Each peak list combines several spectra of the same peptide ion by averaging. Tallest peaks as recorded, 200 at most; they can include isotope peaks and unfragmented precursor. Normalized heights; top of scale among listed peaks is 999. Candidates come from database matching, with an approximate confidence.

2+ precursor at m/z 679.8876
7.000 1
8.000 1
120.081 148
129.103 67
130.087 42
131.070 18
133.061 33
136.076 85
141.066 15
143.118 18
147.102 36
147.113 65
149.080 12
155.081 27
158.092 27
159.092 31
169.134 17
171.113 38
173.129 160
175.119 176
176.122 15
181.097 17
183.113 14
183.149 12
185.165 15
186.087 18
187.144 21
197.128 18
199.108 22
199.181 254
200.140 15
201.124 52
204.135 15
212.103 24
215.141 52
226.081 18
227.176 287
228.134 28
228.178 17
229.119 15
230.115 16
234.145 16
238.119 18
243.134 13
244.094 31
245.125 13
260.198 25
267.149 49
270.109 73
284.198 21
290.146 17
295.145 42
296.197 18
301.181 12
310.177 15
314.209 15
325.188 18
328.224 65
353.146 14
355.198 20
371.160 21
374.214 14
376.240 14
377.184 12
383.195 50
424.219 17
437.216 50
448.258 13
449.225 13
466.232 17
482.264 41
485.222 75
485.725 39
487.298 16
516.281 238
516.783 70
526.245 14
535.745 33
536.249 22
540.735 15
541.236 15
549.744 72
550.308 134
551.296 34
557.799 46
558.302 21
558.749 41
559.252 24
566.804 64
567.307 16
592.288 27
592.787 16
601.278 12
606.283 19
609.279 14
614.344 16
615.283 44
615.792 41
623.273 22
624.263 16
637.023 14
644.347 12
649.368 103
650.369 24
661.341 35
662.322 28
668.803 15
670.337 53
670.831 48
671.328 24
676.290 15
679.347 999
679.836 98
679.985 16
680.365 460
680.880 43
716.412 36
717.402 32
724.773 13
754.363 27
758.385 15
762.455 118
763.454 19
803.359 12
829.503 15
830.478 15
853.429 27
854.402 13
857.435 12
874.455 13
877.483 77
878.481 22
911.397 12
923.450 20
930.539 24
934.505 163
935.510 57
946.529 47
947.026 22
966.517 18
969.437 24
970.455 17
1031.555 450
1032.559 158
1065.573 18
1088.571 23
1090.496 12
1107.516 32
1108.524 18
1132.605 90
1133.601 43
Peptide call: LLTPGDLVLFDR
P(correct): 99%
Other contenders: n/a
PTMs: none
Monoisotopic mass: 1357.7606 Da
Bonds covered: 9 of 11
Protein's organism: Escherichia coli
What each peak is: imm(F) 120.081; int PG 155.081; y1-NH3 158.092; int TP-CO 171.113; y1 175.119; y1 isotope 176.122; int TP-H2O 181.097; int LT-CO 187.144; int LT-H2O 197.128; int TP 199.108; a2 199.181; int DL-CO 201.124; int LT 215.141; b2 227.176; b2 isotope 228.178; int DL 229.119; int PGD 270.109; y2 290.146; b3 328.224; int TPGD 371.160; int PGDL 383.195; y3 437.216; int PGDLV 482.264; y9^2+ 516.281; y9^2+ isotope 516.783; y10-H2O^2+ 557.799; y10-H2O^2+ isotope 558.302; y10^2+ 566.804; y10^2+ isotope 567.307; y11-H2O^2+ 614.344; y5 649.368; y5 isotope 650.369; y6 762.455; y6 isotope 763.454; y7 877.483; y7 isotope 878.481; y8 934.505; y8 isotope 935.510; y9 1031.555; y9 isotope 1032.559; y10 1132.605; y10 isotope 1133.601

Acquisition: Sample source (organism): Escherichia coli. Note that fragmentation was by HCD.